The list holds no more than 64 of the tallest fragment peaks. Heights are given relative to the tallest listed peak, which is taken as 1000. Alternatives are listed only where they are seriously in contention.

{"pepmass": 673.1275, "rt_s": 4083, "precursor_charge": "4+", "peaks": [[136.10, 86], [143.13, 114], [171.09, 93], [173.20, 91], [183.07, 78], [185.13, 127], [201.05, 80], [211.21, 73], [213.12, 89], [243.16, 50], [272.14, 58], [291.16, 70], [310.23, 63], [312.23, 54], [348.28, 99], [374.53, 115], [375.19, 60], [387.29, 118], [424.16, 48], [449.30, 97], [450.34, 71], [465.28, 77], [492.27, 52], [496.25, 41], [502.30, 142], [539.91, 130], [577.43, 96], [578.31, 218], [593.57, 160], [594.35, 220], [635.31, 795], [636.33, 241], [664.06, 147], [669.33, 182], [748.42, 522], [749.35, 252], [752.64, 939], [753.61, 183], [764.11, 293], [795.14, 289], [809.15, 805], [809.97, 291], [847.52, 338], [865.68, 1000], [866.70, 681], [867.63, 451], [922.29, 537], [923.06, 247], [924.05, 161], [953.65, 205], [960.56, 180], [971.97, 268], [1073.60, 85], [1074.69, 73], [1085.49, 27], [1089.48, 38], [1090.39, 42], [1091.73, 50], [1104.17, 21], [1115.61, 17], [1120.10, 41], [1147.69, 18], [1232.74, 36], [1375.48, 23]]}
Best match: LKEQLVQAVHDNQILIVIGETGSGK (confidence 98%)
Theoretical neutral mass: 2688.4810 Da | Precursor mass error: -0.1 ppm | Bonds covered: 10 of 24 | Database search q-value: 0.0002 | Protein match: ATP-dependent RNA helicase DHX8 (Dhx8, A2A4P0) | Protein's organism: Mus musculus | Order not shown by the fragments: L1-Q13, S23-K25
Peak labels:
m/z 291.16: y3
m/z 348.28: y4
m/z 449.30: y5
m/z 578.31: y6
m/z 635.31: y7
m/z 748.42: y8
m/z 375.19: y8++
m/z 847.52: y9
m/z 424.16: y9++
m/z 960.56: y10
m/z 1073.60: y11
m/z 752.64: b13++
m/z 502.30: b13+++
m/z 809.15: b14++
m/z 539.91: b14+++
m/z 865.68: b15++
m/z 577.43: b15+++
m/z 922.29: b16++
m/z 971.97: b17++
m/z 636.33: y7 13C
m/z 749.35: y8 13C
m/z 1074.69: y11 13C

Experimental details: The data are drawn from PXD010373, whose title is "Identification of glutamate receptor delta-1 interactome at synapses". The analysed material came from Mus musculus. Proteins were digested with trypsin. Fragmentation was carried out by HCD, with Orbitrap Fusion Lumos as the instrument. Fragment m/z values are accurate only to about 0.5.